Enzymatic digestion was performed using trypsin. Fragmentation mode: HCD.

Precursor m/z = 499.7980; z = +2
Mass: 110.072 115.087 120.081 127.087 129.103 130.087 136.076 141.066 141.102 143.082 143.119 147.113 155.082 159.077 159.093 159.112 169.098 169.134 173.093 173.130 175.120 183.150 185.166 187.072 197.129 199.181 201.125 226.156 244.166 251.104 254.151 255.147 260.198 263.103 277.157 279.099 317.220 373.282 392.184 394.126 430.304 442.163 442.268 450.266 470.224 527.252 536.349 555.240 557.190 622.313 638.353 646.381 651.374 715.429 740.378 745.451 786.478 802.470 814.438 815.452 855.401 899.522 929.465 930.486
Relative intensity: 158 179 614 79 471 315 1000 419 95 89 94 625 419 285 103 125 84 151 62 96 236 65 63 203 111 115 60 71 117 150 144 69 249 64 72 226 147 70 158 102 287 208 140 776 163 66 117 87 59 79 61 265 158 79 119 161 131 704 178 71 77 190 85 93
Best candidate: VPGVTDIGLK (prob. 60%) or VPGVTDLGLK (prob. 35%)
I/L variants: identical fragment masses.
Marked peaks for the leading candidate: 450.27 y9++, 802.47 y8+, 147.11 y1+, 129.10 y1-H2O+, 130.09 y1-NH3+, 430.30 y4+, 646.38 y6+, 260.20 y2+, 899.52 y9+, 470.22 int PGVTD, 745.45 y7+, 169.13 a2+, 317.22 y3+, 254.15 b3+, 197.13 b2+, 226.16 a3+